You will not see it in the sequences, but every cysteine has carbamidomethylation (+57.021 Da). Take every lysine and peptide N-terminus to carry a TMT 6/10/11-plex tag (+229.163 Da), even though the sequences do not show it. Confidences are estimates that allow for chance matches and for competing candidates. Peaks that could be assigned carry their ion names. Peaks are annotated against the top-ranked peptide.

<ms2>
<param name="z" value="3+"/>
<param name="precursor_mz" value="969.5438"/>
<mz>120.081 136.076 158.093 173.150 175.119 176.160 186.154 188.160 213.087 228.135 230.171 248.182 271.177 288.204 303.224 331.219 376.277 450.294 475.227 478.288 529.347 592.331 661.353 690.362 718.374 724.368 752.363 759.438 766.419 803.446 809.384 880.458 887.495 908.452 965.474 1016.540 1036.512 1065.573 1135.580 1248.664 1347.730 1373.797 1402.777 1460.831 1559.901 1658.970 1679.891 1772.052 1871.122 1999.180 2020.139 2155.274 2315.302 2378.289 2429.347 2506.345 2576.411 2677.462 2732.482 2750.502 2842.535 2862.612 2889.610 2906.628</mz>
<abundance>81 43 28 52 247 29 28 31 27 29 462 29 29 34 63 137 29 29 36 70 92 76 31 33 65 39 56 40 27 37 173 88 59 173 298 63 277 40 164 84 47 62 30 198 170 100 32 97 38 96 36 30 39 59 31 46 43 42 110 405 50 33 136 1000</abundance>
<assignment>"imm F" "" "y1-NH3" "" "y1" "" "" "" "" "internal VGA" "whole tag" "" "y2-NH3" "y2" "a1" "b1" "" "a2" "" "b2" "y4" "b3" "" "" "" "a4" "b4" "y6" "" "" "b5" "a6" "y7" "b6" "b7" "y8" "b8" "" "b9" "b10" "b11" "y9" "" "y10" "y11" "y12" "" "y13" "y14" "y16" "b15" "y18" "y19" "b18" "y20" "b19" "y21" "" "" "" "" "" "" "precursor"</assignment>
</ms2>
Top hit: TFNCGVGAVLVVSKEQTEQILR (prob. 0.99)
Modifications: only the fixed ones
Error: -0.2 ppm
Explained intensity: 78%
Bond coverage: 20 of 21
Protein match: Trifunctional purine biosynthetic protein adenosine-3 (GART, P22102)
Location: 730-751
Protein's organism: Homo sapiens
Measured neutral mass: 2905.610 Da

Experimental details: Species: Homo sapiens. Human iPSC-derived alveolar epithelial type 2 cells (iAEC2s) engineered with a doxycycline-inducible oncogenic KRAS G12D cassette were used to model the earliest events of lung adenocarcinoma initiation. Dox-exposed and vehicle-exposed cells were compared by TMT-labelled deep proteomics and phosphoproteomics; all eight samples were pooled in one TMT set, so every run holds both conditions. Experimental condition: strain: iPSC line with NKX2-1 GFP and SFTPC tdTomato reporters; material: iPSC-derived alveolar epithelial type 2 cells; genotype: doxycycline-inducible KRAS G12D in AAVS1; extract: whole proteome; tmt mix: doxycycline vs vehicle. Enzyme: trypsin. The peptides were measured on Q Exactive HF-X. Fragments with a clear isotope pattern were recalculated as singly charged ions.